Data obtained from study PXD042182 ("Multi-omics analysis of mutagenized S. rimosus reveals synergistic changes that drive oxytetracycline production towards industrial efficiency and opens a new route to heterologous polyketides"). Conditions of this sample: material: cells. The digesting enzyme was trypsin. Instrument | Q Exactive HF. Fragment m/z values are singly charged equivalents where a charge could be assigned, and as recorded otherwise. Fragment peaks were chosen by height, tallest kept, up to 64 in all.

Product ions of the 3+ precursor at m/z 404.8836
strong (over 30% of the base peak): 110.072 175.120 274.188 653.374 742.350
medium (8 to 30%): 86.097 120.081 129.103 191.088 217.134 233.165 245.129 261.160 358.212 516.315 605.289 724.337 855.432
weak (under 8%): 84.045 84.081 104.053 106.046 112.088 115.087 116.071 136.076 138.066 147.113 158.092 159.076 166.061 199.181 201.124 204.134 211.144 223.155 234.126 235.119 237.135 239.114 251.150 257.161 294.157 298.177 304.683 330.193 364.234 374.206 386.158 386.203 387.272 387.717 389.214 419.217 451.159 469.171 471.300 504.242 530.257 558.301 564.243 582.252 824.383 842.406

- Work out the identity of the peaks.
  Imm-L/I	86.097
Imm-H	110.072
Imm-R-NH3	112.088
Imm-F	120.081
y1-NH3	158.092
y1	175.120
a2	217.134
internal LH-CO	223.155
internal FL-CO	233.165
internal HT	239.114
b2	245.129
internal LH	251.150
y2-NH3	257.161
internal FL	261.160
y2	274.188
b5^2	304.683
b3	358.212
internal LLH	364.234
y3	389.214
y7-H2O^2	419.217
internal HTDD	469.171
b4	471.300
y4	504.242
y9^2	558.301
y5	605.289
y6-H2O	724.337
y6	742.350
y7	855.432

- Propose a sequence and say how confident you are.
  1. PFLLHTDDVR, probability 0.99

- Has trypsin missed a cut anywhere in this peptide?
  None present.

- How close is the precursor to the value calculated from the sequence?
  Error -0.7 ppm vs. calculated m/z 404.8839.

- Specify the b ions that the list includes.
  b2, b3, b4 and b5.